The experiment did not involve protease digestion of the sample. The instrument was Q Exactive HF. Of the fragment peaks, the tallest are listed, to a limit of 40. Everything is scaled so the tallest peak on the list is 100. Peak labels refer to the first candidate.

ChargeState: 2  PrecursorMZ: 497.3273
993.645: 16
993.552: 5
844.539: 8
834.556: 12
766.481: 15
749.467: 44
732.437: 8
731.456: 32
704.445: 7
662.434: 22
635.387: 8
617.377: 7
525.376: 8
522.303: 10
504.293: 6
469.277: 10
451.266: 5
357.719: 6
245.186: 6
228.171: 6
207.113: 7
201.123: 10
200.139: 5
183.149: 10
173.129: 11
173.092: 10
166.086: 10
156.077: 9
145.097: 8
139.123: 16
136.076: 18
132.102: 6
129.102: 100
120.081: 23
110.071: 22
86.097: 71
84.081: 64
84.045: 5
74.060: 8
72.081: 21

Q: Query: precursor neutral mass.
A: Mass (neutral) 992.640 Da, computed as (m/z − 1.00728) × 2.

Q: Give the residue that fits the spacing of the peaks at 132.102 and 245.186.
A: The two peaks differ by 113.084; this matches leucine or isoleucine (L/I), residue mass 113.084.

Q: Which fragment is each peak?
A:
132.102	y1
245.186	y2
469.277	y4
766.481	y7
228.171	b2
525.376	b5
662.434	b6
749.467	b7
451.266	y4-H2O
635.387	y6-H2O
731.456	b7-H2O
732.437	b7-NH3
844.539	b8-H2O
993.645	precursor
173.129	internal SI-CO
201.123	internal SI
72.081	imm V
84.081	imm K-NH3
86.097	imm L/I
110.071	imm H

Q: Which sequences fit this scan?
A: KVIALHSIL
Posterior probability: 99%
Not ruled out: none found

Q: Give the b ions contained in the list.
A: b2, b5, b6 and b7.

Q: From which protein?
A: ATP-dependent RNA helicase DHX29 (DHX29, Q7Z478, Homo sapiens), residues 899 to 907.

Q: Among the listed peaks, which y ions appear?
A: y1, y2, y4 and y7.